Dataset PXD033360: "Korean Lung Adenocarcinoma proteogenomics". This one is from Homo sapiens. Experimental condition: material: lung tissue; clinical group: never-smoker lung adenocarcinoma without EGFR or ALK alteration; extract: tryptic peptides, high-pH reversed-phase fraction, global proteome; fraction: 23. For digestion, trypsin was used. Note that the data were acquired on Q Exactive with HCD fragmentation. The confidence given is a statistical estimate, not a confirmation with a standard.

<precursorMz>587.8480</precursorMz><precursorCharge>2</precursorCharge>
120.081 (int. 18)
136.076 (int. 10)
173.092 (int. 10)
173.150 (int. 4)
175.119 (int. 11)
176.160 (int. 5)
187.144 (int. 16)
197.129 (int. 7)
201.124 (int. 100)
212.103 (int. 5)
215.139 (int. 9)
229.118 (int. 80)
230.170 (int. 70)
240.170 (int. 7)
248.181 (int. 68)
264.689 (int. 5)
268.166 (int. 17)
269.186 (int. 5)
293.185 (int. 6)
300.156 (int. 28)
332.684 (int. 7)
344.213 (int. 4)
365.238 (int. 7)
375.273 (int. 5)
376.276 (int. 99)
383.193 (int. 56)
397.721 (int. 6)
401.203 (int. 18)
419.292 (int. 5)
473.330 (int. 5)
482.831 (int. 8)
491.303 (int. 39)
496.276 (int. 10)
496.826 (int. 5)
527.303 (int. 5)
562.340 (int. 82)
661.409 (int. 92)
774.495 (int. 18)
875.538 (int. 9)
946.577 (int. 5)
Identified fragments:
376.28,y1 +K(tmt)
491.30,y2 +D
562.34,y3 +A
661.41,y4 +V
774.50,y5 +I
875.54,y6 +T
946.58,y7 +A
229.12,b2 +DI
300.16,b3 +A
401.20,b4 +T
383.19,b4-18
496.28,b5-18
201.12,a2
173.09,internal AT
187.14,internal TI-28
197.13,internal TI-18
215.14,internal TI
230.17,whole tag
Candidates:
  DIATIVADK(tmt) | 99%
PTMs: a TMT 6/10/11-plex tag on K9
Chemical formula: C49[13C]4H92N11[15N]O17
Calculated mass: 1173.6808 Da
Bonds covered: 7 of 8
Source protein: Ribosome maturation protein SBDS (SBDS, Q9Y3A5)
Residues: 110-118